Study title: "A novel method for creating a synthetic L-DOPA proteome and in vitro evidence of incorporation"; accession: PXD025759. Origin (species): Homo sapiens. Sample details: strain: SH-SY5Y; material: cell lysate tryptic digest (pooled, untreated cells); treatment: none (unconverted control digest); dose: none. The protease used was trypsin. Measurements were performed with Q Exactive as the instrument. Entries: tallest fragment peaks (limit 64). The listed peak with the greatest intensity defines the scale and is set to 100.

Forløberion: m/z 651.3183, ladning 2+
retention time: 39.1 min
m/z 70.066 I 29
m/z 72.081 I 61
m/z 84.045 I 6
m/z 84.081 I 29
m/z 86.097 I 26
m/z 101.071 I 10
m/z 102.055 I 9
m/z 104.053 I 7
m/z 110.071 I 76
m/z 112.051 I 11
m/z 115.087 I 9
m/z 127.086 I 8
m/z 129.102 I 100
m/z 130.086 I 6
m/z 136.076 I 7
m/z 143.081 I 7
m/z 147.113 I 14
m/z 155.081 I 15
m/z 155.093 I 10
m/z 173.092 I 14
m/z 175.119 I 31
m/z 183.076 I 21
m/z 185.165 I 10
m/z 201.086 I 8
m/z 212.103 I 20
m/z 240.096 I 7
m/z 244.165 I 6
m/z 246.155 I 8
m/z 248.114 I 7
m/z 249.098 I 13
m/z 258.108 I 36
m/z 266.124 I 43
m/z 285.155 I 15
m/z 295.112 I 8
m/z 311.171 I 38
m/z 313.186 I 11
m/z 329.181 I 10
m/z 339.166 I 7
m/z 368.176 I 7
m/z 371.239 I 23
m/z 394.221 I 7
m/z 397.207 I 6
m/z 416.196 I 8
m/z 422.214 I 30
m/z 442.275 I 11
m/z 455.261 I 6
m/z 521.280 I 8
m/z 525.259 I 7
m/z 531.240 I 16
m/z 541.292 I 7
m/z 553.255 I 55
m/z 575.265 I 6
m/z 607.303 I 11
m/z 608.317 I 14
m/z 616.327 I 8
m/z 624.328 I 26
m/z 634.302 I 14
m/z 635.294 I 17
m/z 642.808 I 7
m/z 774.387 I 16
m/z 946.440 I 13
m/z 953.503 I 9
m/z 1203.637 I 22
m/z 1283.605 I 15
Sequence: EAGVGNGTC(+71.04)APVR
Est. probability: 99%
Elemental formula: C52H88N18O19S
Monoisotopic mass: 1300.6194 Da
Precursor error: +2.0 ppm
Explained intensity: 28%
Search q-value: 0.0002
Protein: m7GpppX diphosphatase (DCPS, Q96C86)
Protein positions: 29-41
Species: Homo sapiens
Observed mass: 1300.622 Da
What each peak is:
imm P: 70.066
imm V: 72.081
imm E-H2O: 84.045
a1: 102.055
a2: 173.092
y1: 175.119
b2-H2O: 183.076
b2: 201.086
b3-H2O: 240.096
b3: 258.108
internal-AGVG: 285.155
b4-H2O: 339.166
y3: 371.239
y4: 442.275
y5: 616.327
precursor-NH3^2+: 642.808
y7: 774.387